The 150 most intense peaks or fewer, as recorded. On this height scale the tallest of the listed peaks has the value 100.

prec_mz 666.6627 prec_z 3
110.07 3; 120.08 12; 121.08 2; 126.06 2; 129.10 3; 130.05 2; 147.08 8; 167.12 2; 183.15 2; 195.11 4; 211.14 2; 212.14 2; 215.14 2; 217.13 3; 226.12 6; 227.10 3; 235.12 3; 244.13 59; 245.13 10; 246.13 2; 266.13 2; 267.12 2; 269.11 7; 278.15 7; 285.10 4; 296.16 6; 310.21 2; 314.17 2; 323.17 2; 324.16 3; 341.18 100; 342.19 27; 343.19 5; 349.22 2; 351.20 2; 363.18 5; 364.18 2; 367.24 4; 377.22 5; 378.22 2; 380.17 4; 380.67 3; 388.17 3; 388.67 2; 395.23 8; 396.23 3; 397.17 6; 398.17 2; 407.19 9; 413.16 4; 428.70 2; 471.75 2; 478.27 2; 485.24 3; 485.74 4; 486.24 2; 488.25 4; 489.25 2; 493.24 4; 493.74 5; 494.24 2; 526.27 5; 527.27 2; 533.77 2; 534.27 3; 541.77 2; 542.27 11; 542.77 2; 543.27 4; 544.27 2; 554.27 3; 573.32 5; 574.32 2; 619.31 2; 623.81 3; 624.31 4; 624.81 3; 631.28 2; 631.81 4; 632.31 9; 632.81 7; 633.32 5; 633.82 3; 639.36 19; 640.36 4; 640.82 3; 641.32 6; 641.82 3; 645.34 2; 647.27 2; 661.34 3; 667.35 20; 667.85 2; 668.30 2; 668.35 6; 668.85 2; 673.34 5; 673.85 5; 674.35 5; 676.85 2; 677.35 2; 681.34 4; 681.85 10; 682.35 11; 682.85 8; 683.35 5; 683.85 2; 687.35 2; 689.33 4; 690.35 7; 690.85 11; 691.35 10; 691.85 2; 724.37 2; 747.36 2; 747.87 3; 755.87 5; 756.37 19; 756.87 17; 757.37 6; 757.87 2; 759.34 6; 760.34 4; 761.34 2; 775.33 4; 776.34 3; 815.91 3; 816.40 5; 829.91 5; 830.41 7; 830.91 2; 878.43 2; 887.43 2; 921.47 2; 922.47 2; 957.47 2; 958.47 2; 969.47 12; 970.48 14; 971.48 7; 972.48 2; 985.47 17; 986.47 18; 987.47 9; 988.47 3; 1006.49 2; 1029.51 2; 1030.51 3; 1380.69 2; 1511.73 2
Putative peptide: MHQPHQPLPPTVM[Oxidation]FPPQ
Probability correct: 90%
Modifications: oxidation on M13; Mass error: +0.6 ppm; Share of listed intensity explained: 54%; Bonds covered: 12 of 16; Protein match: Beta-casein (CSN2, P02666); Protein positions: 159-175; Observed mass: 1996.966 Da
Ions assigned:
110.07	immonium H
120.08	immonium F
121.08	immonium F 13C
130.05	y(1)-NH3
147.08	y(1)
167.12	int. PP-CO
183.15	int. PL-CO
195.11	int. PP
211.14	int. PL
226.12	y(2)-H2O
227.10	y(2)-NH3
235.12	int. PH
244.13	y(2)
245.13	y(2) 13C
246.13	y(2) 13C2
266.13	int. HQ
269.11	b(2)
278.15	int. PPT-H2O
296.16	int. PPT
323.17	y(3)-H2O
324.16	y(3)-NH3
341.18	y(3)
342.19	y(3) 13C
343.19	y(3) 13C2
363.18	int. HQP
364.18	int. HQP 13C
380.17	b(6)(2+)
380.67	b(6)(2+) 13C
395.23	int. PPTV
396.23	int. PPTV 13C
397.17	b(3)
398.17	b(3) 13C
428.70	b(7)(2+)
485.24	b(8)(2+)
485.74	b(8)(2+) 13C
486.24	b(8)(2+) 13C2
488.25	y(4)
489.25	y(4) 13C
533.77	b(9)(2+)
542.27	int. PPTVM[Oxidation]
543.27	int. PPTVM[Oxidation] 13C
573.32	int. PHQPL
574.32	int. PHQPL 13C
623.81	b(11)-H2O(2+)
631.28	b(5)
673.34	b(12)-H2O(2+)
673.85	b(12)-H2O(2+) 13C
674.35	b(12)-H2O(2+) 13C2
682.35	b(12)(2+)
682.85	b(12)(2+) 13C
683.35	b(12)(2+) 13C2
683.85	b(12)(2+) 13C3
689.33	int. PPTVM[Oxidation]F
747.36	b(13)-NH3(2+)
747.87	b(13)-NH3(2+) 13C
755.87	b(13)(2+)
759.34	b(6)
760.34	b(6) 13C
761.34	b(6) 13C2
969.47	b(8)
970.48	b(8) 13C
971.48	b(8) 13C2
972.48	b(8) 13C3
1029.51	y(9)

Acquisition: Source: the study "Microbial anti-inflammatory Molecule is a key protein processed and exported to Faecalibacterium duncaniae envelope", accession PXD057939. The origin of the sample is Faecalibacterium duncaniae. Enzyme field: none; sample not digested. Acquired on Orbitrap Fusion Lumos with HCD.